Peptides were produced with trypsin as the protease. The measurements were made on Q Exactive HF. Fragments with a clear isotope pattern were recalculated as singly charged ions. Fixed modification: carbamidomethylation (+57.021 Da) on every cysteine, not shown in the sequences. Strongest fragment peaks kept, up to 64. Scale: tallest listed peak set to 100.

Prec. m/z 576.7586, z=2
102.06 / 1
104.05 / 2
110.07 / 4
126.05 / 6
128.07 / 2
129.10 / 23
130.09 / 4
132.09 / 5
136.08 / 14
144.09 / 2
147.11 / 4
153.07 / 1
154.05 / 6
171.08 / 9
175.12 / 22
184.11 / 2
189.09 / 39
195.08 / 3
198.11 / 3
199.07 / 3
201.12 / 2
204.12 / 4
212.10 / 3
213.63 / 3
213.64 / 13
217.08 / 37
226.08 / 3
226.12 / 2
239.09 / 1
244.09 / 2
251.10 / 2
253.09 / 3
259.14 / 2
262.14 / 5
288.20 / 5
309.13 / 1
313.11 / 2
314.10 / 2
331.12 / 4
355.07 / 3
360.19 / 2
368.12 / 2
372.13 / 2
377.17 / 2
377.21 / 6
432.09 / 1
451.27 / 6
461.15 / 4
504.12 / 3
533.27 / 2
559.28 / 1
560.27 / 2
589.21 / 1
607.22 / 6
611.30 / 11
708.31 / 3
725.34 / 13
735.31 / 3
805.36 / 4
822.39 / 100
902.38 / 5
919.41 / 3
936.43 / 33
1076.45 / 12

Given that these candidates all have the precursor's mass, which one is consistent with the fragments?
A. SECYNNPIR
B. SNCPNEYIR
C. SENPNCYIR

C

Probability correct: 0.99
Assignments:
m/z 822.39: y6+
m/z 189.09: a2+
m/z 217.08: b2+
m/z 936.43: y7+
m/z 175.12: y1+
m/z 136.08: immonium Y
m/z 725.34: y5+
m/z 611.30: y4+
m/z 451.27: y3+
m/z 288.20: y2+
m/z 805.36: y6-NH3+
m/z 331.12: b3+
m/z 212.10: int. NP
m/z 199.07: b2-H2O+
m/z 919.41: y7-NH3+
m/z 226.08: int. EN-H2O
m/z 708.31: y5-NH3+
m/z 313.11: b3-H2O+
m/z 184.11: int. NP-CO
m/z 372.13: int. PNC
m/z 244.09: int. EN
m/z 314.10: b3-NH3+
m/z 102.06: immonium E